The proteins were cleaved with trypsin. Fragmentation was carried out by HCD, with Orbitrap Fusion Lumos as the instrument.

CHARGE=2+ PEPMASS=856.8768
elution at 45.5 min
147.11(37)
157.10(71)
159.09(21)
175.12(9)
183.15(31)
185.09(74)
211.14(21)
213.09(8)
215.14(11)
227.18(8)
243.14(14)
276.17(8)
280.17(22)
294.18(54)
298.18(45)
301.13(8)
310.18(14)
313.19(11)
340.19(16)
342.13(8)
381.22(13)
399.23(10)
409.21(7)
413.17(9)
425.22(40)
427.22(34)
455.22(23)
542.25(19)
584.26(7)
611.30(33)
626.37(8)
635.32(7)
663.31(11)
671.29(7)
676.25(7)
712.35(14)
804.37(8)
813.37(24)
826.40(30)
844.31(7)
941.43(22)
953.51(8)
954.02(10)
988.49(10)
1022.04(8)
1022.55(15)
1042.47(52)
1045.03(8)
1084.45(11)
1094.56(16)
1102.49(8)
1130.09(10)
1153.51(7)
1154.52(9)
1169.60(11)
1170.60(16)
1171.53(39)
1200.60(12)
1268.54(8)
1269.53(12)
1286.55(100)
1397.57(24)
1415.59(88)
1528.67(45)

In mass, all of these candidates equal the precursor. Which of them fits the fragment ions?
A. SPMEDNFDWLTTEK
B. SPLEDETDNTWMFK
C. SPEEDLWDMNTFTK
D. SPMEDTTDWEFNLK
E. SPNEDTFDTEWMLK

B
The matched b and y ions number 4 for A, 18 for B, 6 for C, 4 for D and 4 for E.

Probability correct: 0.99
Peak assignments: 1286.55 y10 | 1415.59 y11 | 185.09 b2 | 157.10 a2 | 294.18 y2 | 1042.47 y8 | 298.18 b3 | 1528.67 y12 | 425.22 y3 | 1171.53 y9 | 147.11 y1 | 427.22 b4 | 611.30 y4 | 183.15 internal PL-CO | 826.40 y6 | 1397.57 y11-H2O | 813.37 y13++ | 455.22 internal PLED | 941.43 y7 | 280.17 b3-H2O | 211.14 internal PL | 159.09 imm. W | 542.25 b5 | 340.19 internal PLE | 712.35 y5 | 243.14 internal LE | 1269.53 y10-NH3 | 1084.45 b10-H2O | 215.14 internal LE-CO | 399.23 a4 | 1154.52 y9-H2O iso1 | 1268.54 y10-H2O | 276.17 y2-H2O | 804.37 y13-H2O++ | 409.21 b4-H2O | 1153.51 y9-H2O | 584.26 internal PLEDE | 671.29 b6